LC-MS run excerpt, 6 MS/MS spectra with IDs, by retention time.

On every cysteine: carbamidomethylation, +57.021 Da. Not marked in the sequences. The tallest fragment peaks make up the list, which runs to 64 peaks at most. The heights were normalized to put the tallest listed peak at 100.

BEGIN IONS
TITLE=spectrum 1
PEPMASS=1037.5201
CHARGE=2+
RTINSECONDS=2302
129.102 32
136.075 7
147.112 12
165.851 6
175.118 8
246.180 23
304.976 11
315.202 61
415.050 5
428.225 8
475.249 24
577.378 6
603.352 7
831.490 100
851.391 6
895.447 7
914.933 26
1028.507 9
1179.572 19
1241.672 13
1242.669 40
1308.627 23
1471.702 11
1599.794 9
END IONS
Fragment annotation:
147.112	y1
246.180	y2
475.249	y4
895.447	y7
428.225	b4
1308.627	b12
1471.702	b13
1599.794	b14
914.933	b16++
129.102	y1-H2O
1028.507	parent-H2O++
136.075	imm(Y)
Sequence: SPSRPLPEVTDEYKNDVK
Est. probability: 90%
Molecular formula: C90H144N24O32 | Precursor error: -5.9 ppm | Bonds covered: 7 of 17 | Protein match: Lupus La protein homolog (Ssb, P32067) | Measured neutral mass: 2073.026 Da

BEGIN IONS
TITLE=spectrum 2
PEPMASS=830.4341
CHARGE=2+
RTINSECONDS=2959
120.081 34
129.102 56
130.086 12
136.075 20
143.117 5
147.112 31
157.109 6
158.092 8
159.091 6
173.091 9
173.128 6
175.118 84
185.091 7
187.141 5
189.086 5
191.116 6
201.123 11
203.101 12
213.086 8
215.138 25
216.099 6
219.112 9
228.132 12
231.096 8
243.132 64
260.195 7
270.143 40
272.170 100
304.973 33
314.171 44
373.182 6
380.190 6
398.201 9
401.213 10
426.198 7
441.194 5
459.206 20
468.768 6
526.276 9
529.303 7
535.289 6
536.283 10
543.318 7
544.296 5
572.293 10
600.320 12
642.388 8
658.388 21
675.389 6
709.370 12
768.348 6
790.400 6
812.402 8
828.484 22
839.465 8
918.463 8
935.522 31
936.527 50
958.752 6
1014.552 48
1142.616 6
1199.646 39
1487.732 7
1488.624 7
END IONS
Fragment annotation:
175.118	y1
272.170	y2
401.213	y3
529.303	y4
642.388	y5
828.484	y7
1014.552	y9
1142.616	y10
1199.646	y11
600.320	y11++
709.370	y13++
243.132	b2
314.171	b3
157.109	y1-H2O
158.092	y1-NH3
215.138	a2
191.116	int AF-CO
219.112	int AF
120.081	imm(F)
Sequence: LEAFGQGESVLKEPR
Est. probability: 99%
Molecular formula: C73H118N20O24 | Precursor error: -5.5 ppm | Bonds covered: 11 of 14 | Protein match: Protein misato homolog 1 (Msto1, Q2YDW2) | Measured neutral mass: 1658.854 Da

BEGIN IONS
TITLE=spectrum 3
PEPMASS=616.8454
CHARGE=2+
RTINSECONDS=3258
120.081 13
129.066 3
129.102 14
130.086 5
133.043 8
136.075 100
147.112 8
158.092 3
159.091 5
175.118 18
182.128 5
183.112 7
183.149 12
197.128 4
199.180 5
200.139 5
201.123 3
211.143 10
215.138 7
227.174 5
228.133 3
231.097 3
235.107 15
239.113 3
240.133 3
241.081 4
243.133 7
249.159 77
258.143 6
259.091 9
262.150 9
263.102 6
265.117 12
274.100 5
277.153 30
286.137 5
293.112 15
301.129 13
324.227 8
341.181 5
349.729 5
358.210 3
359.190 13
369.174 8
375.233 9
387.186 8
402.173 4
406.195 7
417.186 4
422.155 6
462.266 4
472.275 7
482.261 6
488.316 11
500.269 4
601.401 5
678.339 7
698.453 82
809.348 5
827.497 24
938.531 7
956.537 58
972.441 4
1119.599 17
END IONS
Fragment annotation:
175.118	y1
262.150	y2
375.233	y3
488.316	y4
601.401	y5
698.453	y6
349.729	y6++
827.497	y7
956.537	y8
1119.599	y9
277.153	b2
406.195	b3
158.092	y1-NH3
358.210	y3-NH3
938.531	y8-H2O
249.159	a2
183.112	int IS-H2O
183.149	int PI-CO
199.180	int II-CO
201.123	int IS
211.143	int PI
227.174	int II
231.097	int EE-CO
241.081	int EE-H2O
259.091	int EE
265.117	int YE-CO
293.112	int YE
324.227	int PII
422.155	int YEE
136.075	imm(Y)
Sequence: IYEEPIIISR
Est. probability: 99%
Molecular formula: C57H93N13O17 | Precursor error: -4.0 ppm | Bonds covered: 9 of 9 | Protein match: DNA repair and recombination protein RAD54B (Rad54b, Q6PFE3) | Measured neutral mass: 1231.676 Da

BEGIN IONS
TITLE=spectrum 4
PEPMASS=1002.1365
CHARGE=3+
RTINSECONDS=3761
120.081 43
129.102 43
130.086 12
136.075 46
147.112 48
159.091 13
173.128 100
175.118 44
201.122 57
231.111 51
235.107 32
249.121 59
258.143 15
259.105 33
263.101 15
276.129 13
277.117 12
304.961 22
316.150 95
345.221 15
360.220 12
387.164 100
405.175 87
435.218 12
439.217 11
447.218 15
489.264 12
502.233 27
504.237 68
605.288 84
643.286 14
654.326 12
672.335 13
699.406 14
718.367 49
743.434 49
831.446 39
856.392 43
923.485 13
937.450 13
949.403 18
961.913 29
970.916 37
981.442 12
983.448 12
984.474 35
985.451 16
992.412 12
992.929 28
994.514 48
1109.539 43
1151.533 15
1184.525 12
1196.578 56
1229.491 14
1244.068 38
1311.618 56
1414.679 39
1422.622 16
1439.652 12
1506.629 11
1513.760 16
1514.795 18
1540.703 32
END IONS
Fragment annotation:
147.112	y1
439.217	y3
937.450	y7
1414.679	y11
1244.068	y19++
277.117	b2
405.175	b3
129.102	y1-H2O
130.086	y1-NH3
258.143	y2-H2O
259.105	b2-H2O
387.164	b3-H2O
249.121	a2
120.081	imm(F)
136.075	imm(Y)
159.091	imm(W)
Sequence: EFQLWEEQLHSYPHKDQLQEYEK
Est. probability: 90%
Molecular formula: C137H194N34O43 | Precursor error: -5.4 ppm | Bonds covered: 7 of 22 | Protein match: YLP motif-containing protein 1 (Ylpm1, Q9R0I7) | Measured neutral mass: 3003.388 Da

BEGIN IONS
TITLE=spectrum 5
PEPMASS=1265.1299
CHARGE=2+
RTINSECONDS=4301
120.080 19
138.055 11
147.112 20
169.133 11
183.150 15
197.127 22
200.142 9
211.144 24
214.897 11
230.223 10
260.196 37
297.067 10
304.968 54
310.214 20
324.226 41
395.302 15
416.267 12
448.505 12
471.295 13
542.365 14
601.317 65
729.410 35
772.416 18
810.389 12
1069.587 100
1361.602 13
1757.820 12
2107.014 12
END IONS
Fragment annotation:
147.112	y1
260.196	y2
601.317	y5
729.410	y6
1069.587	y10
1757.820	y16
197.127	b2
310.214	b3
772.416	b7
1361.602	b12
169.133	a2
183.150	int PL-CO
211.144	int PL
324.226	int PLL
471.295	int PLLF
120.080	imm(F)
Sequence: VPLLFSDEEDSEVPSGVKPEDLK
Est. probability: 90%
Molecular formula: C112H177N25O41 | Precursor error: -3.2 ppm | Bonds covered: 9 of 22 | Protein match: WASH complex subunit 2 (Washc2, Q6PGL7) | Measured neutral mass: 2528.245 Da

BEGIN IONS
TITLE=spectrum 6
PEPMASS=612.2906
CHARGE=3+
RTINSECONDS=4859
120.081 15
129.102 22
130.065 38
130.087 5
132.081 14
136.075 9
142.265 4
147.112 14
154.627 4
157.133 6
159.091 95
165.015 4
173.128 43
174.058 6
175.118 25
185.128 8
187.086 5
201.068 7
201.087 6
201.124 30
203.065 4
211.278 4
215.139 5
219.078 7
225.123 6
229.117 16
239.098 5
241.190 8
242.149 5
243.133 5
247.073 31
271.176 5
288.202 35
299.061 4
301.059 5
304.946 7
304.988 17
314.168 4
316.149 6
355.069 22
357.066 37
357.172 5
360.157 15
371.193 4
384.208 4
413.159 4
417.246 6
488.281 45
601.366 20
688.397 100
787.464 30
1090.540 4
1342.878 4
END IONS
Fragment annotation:
175.118	y1
288.202	y2
417.246	y3
488.281	y4
601.366	y5
688.397	y6
787.464	y7
247.073	b2
360.157	b3
271.176	y2-NH3
219.078	a2
157.133	int LA-CO
173.128	int SL-CO
185.128	int LA
201.087	int AE
201.124	int SL
203.065	int DS
215.139	int EL-CO
225.123	int EL-H2O
229.117	int DL
242.149	int LAG
243.133	int EL
314.168	int LAE
159.091	imm(W)
Sequence: MDLAGDSDGWVSLAELR
Est. probability: 99%
Molecular formula: C78H123N21O28S | Precursor error: -3.7 ppm | Bonds covered: 9 of 16 | Protein match: Reticulocalbin-3 (Rcn3, Q8BH97) | Measured neutral mass: 1833.850 Da

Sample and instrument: Sample: Mus musculus. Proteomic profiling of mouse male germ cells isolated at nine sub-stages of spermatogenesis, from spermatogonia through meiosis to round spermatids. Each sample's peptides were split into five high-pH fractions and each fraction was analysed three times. Sample conditions: material: male germ cells; fraction: fraction 1. The digestion used trypsin. Acquired on Q Exactive HF with HCD.